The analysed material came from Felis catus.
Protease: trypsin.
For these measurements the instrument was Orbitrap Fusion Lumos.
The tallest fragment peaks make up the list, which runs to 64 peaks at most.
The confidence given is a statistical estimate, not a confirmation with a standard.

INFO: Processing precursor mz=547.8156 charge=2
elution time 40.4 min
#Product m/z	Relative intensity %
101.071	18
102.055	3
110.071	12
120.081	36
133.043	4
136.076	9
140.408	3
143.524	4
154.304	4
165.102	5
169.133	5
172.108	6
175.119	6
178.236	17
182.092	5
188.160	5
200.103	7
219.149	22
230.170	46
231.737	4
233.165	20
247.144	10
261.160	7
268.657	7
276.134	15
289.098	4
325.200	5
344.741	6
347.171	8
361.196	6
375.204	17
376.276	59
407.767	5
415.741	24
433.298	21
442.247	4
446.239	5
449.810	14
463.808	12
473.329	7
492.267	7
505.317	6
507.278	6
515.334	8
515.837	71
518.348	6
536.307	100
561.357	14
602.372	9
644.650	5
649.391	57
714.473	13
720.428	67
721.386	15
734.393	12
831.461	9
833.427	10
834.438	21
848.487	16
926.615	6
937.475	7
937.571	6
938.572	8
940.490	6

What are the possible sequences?
VFQALC[Carbamidomethyl]K[TMT6plex] (98%)

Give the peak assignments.
* 536.307 = y2
* 720.428 = y4
* 376.276 = y1
* 649.391 = y3
* 230.170 = intact tag
* 120.081 = imm. F
* 219.149 = a2
* 101.071 = imm. Q
* 375.204 = b3
* 848.487 = y5
* 276.134 = int. FQ
* 247.144 = b2
* 831.461 = y5-NH3
* 347.171 = int. FQA
* 200.103 = int. QA
* 172.108 = int. QA-CO
* 446.239 = b4
* 133.043 = imm. C(cam)

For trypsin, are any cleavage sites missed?
Zero.